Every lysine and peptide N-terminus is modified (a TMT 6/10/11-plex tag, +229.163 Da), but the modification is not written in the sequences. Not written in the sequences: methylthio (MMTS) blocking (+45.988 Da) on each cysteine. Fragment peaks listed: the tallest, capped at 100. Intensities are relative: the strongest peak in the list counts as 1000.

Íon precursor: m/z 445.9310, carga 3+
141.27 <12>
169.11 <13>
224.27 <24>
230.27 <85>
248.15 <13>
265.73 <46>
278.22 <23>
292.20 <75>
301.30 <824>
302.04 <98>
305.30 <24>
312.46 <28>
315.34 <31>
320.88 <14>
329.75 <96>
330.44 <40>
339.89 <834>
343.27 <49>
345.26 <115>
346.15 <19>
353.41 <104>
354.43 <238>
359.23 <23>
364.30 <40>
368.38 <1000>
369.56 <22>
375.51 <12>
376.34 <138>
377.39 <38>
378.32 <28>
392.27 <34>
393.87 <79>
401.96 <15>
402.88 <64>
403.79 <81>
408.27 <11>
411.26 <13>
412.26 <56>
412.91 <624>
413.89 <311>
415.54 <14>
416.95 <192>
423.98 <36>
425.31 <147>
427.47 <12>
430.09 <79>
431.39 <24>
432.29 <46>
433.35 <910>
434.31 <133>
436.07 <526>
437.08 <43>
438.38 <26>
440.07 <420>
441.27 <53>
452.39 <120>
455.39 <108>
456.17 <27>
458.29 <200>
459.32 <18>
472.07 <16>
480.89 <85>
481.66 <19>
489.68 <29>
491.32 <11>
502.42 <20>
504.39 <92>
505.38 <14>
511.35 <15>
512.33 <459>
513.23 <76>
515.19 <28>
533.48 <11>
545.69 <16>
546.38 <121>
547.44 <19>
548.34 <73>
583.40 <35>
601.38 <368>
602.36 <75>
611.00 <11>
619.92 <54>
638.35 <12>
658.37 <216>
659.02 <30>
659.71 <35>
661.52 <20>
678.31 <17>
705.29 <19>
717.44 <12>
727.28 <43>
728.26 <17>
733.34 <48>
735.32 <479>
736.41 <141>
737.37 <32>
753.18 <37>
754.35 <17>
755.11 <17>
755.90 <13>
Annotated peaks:
y1 +K 376.34
y2 +G 433.35
y4 +PA 601.38
y5 +G 658.37
y5++ 329.75
b2 +VE 458.29
b4++ +GY 339.89
b5 +G 735.32
b5++ 368.38
b6++ +P 416.95
b7++ +A 452.39
b8++ +G 480.89
y4++ or a1 301.30
y3 or y8++ 504.39
y1 M+1 377.39
y2 M+1 434.31
b2 M+1 459.32
y4 M+1 602.36
b5 M+1 736.41
Top candidate: VEGYGPAGK (0.90)
Modified residues: only the fixed ones
Chemical formula: C55[13C]8H100N12[15N]2O17
Calculated mass: 1334.7600 Da
Explained intensity: 52%
Cleavages seen: 6 of 8
Peptide ends: one end was not made by the enzyme

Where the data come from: Sampled organism(s): Homo sapiens. Digestion protease: trypsin. Fragmentation: CID; instrument: Orbitrap Fusion Lumos. Fragments were measured at unit resolution, so match them within 0.5 m/z.